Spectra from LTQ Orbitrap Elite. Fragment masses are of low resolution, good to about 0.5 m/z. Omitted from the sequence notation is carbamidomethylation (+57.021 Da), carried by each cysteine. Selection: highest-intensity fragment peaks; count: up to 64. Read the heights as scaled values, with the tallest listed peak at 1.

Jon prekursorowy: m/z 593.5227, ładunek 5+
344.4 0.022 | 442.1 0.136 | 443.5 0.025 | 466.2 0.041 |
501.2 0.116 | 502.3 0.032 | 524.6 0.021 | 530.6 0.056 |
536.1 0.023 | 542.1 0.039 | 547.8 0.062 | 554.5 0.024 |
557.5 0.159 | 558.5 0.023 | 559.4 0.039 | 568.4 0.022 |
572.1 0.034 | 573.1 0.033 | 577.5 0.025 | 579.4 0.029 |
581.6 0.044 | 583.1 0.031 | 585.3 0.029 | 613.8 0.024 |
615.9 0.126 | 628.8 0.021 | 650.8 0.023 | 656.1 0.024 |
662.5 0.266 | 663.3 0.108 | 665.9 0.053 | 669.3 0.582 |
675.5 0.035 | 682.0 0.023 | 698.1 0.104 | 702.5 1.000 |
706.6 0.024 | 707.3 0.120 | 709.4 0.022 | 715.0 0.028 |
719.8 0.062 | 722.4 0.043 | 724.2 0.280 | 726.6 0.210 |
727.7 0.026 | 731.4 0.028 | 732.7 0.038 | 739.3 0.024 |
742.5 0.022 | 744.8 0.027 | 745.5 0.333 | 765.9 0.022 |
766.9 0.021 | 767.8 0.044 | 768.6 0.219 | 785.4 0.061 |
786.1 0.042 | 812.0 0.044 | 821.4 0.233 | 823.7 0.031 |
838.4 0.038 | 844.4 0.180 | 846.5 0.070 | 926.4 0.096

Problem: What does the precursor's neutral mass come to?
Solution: Applying (m/z − 1.00728) × 5 yields 2962.577 Da.

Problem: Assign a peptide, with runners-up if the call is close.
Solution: ASFKPAEDLCTLHVAPILDNQAVAVKR
Confidence: 99%
Alternative assignments: nothing close

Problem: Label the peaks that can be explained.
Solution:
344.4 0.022 ? | 442.1 0.136 ? | 443.5 0.025 ? | 466.2 0.041 ? |
501.2 0.116 y9(2+) | 502.3 0.032 ? | 524.6 0.021 ? | 530.6 0.056 ? |
536.1 0.023 ? | 542.1 0.039 ? | 547.8 0.062 ? | 554.5 0.024 ? |
557.5 0.159 y10(2+) | 558.5 0.023 ? | 559.4 0.039 ? | 568.4 0.022 ? |
572.1 0.034 ? | 573.1 0.033 ? | 577.5 0.025 ? | 579.4 0.029 ? |
581.6 0.044 ? | 583.1 0.031 ? | 585.3 0.029 ? | 613.8 0.024 ? |
615.9 0.126 y17(3+) | 628.8 0.021 ? | 650.8 0.023 ? | 656.1 0.024 ? |
662.5 0.266 y12(2+) | 663.3 0.108 ? | 665.9 0.053 ? | 669.3 0.582 y18(3+) |
675.5 0.035 ? | 682.0 0.023 ? | 698.1 0.104 y13(2+) | 702.5 1.000 ? |
706.6 0.024 ? | 707.3 0.120 ? | 709.4 0.022 ? | 715.0 0.028 ? |
719.8 0.062 ? | 722.4 0.043 ? | 724.2 0.280 ? | 726.6 0.210 ? |
727.7 0.026 ? | 731.4 0.028 b7 | 732.7 0.038 ? | 739.3 0.024 ? |
742.5 0.022 ? | 744.8 0.027 ? | 745.5 0.333 y20(3+) | 765.9 0.022 ? |
766.9 0.021 ? | 767.8 0.044 ? | 768.6 0.219 ? | 785.4 0.061 ? |
786.1 0.042 ? | 812.0 0.044 ? | 821.4 0.233 b15(2+) | 823.7 0.031 ? |
838.4 0.038 ? | 844.4 0.180 y23(3+) | 846.5 0.070 b8 | 926.4 0.096 b17(2+)